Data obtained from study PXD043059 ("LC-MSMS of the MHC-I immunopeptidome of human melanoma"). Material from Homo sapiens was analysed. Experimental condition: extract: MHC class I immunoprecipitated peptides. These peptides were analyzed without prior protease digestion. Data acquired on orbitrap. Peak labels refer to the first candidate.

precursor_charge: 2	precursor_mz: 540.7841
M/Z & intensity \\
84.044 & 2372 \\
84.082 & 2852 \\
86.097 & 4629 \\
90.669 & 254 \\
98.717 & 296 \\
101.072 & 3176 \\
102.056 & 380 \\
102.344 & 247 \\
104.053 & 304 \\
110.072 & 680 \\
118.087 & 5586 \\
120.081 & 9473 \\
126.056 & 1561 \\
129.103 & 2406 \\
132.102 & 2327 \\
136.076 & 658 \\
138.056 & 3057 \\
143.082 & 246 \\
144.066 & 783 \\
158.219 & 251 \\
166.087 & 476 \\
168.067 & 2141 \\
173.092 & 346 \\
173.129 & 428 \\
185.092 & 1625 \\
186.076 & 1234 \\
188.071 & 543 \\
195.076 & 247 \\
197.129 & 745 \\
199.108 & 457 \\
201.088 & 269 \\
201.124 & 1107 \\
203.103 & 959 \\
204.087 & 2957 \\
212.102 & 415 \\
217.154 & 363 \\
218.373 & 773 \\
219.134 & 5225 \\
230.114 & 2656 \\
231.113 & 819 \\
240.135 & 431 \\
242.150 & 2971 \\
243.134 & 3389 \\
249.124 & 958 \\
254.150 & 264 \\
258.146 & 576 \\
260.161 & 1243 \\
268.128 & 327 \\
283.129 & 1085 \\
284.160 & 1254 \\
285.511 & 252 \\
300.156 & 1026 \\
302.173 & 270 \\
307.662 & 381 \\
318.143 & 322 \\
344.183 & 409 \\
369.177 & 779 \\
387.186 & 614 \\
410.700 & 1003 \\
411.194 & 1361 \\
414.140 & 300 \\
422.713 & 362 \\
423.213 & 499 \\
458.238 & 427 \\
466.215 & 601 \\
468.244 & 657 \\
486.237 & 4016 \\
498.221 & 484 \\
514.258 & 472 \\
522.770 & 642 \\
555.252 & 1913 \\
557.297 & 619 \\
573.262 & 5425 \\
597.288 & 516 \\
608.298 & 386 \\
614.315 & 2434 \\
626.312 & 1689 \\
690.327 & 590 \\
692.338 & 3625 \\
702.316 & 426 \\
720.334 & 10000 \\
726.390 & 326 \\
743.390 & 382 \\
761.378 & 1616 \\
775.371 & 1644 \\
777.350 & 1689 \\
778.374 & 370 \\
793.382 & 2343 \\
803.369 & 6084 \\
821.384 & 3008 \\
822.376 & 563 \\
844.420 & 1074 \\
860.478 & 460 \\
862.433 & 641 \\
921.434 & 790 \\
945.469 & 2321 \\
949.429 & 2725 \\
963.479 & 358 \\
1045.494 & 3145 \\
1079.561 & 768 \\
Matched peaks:
118.09 → y1 +V
219.13 → y2 +T
258.15 → b2 +KE
387.19 → b3 +E
614.32 → b5 +VQ
307.66 → b5++
761.38 → b6 +F
862.43 → b7 +T
963.48 → b8 +T
201.12 → y2-H2O
302.17 → y3-H2O
240.14 → b2-H2O
369.18 → b3-H2O
468.24 → b4-H2O
597.29 → b5-NH3
844.42 → b7-H2O
422.71 → b7-H2O++
945.47 → b8-H2O
84.04 → immonium E-H2O
84.08 → immonium K-NH3
101.07 → immonium Q
102.06 → immonium E
120.08 → immonium F
Interpretation: KEEVQFTTV
Reliability: almost certain, 99%
Modifications: none; Molecular formula: C48H77N11O17; Precursor mass error: +3.5 ppm; Backbone bonds with an ion: 6 of 8; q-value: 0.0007; From protein: FHF complex subunit HOOK-interacting protein 2B (FHIP2B, Q86V87); Position in protein: 150-158; Protein's organism: Homo sapiens; Neutral mass: 1079.554 Da